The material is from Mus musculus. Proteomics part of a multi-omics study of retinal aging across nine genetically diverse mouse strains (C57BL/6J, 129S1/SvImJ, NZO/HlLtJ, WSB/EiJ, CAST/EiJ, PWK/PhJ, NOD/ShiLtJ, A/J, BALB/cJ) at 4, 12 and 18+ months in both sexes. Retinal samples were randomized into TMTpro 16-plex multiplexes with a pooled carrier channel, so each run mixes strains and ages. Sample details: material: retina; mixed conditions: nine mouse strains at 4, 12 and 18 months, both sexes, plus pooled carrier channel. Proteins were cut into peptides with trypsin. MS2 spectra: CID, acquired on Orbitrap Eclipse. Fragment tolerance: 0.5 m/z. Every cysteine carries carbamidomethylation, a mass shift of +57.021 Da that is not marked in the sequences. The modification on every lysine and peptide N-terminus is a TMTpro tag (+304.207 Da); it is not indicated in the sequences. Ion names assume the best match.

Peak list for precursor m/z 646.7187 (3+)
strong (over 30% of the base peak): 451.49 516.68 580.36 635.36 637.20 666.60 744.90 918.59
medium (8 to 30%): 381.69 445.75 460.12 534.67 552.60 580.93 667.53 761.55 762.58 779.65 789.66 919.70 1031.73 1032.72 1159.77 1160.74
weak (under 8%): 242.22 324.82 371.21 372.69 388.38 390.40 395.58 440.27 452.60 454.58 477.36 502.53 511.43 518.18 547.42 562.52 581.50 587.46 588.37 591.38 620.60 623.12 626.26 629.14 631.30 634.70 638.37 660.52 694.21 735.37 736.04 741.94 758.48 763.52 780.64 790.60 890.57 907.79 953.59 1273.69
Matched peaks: y1 = 451.49, y2 = 552.60, y3 = 666.60, y4 = 779.65, y4^2 = 390.40, y5 = 907.79, y5^2 = 454.58, b2 = 547.42, b3 = 660.52, b4 = 789.66, b5 = 918.59, b5^2 = 460.12, b6 = 1031.73, b6^2 = 516.68, b7 = 1159.77, b7^2 = 580.36, b8^2 = 637.20, b9^2 = 694.21, b10^2 = 744.90, y4-17 = 762.58, y5-18^2 or y5-17^2 = 445.75, y4-18 or a4 = 761.55, y1 13C = 452.60, y3 13C = 667.53, y4-17 13C = 763.52, y4 13C = 780.64, b4 13C = 790.60, b5 13C = 919.70, b6 13C = 1032.72, b7 13C = 1160.74
Candidates, best first: {"EILEELQLNTK": 0.99}
Molecular formula: C74[13C]14H150N16[15N]4O27; Monoisotopic mass: 1937.1330 Da; Share of listed intensity explained: 72%; Bonds covered: 9 of 10; From protein: Recoverin (Rcvrn, P34057); Location: 12-22